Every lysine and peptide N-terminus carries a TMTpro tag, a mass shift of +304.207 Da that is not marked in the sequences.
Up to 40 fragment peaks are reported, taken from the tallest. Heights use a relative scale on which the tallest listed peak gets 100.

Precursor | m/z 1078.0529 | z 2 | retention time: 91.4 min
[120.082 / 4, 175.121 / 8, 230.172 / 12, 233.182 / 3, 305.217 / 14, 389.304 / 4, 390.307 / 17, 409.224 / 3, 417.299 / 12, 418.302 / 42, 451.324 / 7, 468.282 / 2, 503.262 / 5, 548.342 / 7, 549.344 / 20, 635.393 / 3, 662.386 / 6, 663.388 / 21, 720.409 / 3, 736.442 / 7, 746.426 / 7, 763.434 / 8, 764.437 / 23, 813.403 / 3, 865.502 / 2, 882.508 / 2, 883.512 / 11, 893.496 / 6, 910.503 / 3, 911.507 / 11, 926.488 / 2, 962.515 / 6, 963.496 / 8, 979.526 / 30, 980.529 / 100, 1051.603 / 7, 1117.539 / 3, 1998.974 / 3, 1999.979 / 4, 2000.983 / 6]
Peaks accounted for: 175.121 y(1) | 305.217 intact tag | 468.282 b(1) | 503.262 y(4) | 813.403 b(4) | 926.488 b(5)
Top candidate: YSEELIGALEQDEQAR (prob. 90%)
Precursor mass error: +6.8 ppm
Backbone bonds with an ion: 5 of 15
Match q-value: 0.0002
Protein match: Plexin-A2 (Plxna2, P70207)
Taxon: Mus musculus
Neutral mass: 2154.091 Da
Residues whose order the peaks leave open: S2-E4, I6-D12, E13-A15

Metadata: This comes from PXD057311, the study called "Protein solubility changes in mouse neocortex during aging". Sample from Mus musculus. The sample: run type: fraction series; material: neocortex; fraction: basic pH fraction 42. Protease used: trypsin. Tandem mass spectra were obtained on Orbitrap Exploris 480 by means of HCD fragmentation.